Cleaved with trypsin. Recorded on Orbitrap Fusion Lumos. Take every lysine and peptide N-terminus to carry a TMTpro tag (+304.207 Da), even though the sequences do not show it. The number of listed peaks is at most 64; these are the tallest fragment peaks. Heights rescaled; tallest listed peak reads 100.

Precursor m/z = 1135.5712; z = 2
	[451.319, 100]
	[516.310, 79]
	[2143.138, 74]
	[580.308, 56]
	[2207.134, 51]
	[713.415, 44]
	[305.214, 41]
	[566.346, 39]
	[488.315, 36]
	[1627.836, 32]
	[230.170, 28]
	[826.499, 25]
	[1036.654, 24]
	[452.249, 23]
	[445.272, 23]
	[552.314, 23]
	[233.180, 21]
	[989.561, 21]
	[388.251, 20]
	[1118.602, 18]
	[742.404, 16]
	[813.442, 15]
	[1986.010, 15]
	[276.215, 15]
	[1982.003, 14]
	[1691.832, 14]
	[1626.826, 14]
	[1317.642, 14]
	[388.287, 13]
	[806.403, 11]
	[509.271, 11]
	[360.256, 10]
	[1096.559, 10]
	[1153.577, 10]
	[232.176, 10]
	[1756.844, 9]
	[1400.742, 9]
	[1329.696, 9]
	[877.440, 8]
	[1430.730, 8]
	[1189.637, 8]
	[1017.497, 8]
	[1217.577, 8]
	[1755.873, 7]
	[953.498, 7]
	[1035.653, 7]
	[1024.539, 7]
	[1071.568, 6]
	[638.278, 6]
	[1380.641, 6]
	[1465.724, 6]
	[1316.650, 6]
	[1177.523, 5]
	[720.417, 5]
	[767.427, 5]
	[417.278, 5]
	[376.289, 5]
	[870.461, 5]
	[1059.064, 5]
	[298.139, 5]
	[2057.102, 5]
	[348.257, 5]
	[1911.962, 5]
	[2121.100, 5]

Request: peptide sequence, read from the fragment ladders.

Converting the precursor at m/z 1135.5712 (2+) to neutral mass gives 2269.128 Da.

y series from the C-terminal end, starting value H2O + H+ (19.018):
y1 451.319: +432.301 = K(+304.21)
y2 566.346: +115.027 = D
y3 713.415: +147.069 = F
y4 826.499: +113.084 = L/I
y5 989.561: +163.062 = Y
y6 1118.602: +129.041 = E
y7 1189.637: +71.035 = A
End of the y ladder to MH+: 1080.50 = an unassigned stretch

b series | from N-terminus | start H+ (1.007):
b1 452.249: +451.242 = M(+15.99) with the terminal +304.21
b2 509.271: +57.022 = G
b3 580.308: +71.037 = A
b5 806.403: +226.095 = perhaps E + P (order unknown)
b6 877.440: +71.037 = A

From b 877.440, y 1189.637 and the neutral mass: 204.07 = perhaps C + T, or G + M(+15.99) (order unknown)

Combined: M[+15.9949]GA[226.095 Da]A[204.07 Da]AEYLFDK. These steps give only the mass of each gap. Mass does not tell L from I, so L stands for either.

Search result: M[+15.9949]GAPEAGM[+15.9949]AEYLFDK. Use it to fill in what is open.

The gap of 226.095 is PE, calculated 226.095.
The gap of 204.07 is GM[+15.9949], calculated 204.057.
Whole peptide: calculated 2269.126 Da, measured 2269.128.

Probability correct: 0.99
Assigned peaks:
298.139  internal APE
305.214  whole tag
445.272  b2-CH4SO
451.319  y1
452.249  b1
509.271  b2
516.310  b3-CH4SO
552.314  a3
566.346  y2
580.308  b3
713.415  y3
742.404  b5-CH4SO
806.403  b5
813.442  b6-CH4SO
826.499  y4
870.461  b7-CH4SO
877.440  b6
989.561  y5
1017.497  b8-CH4SO
1118.602  y6
1189.637  y7
1217.577  b10-CH4SO
1329.696  y9-CH4SO
1380.641  b11-CH4SO
1400.742  y10-CH4SO
1626.826  y12-CH4SO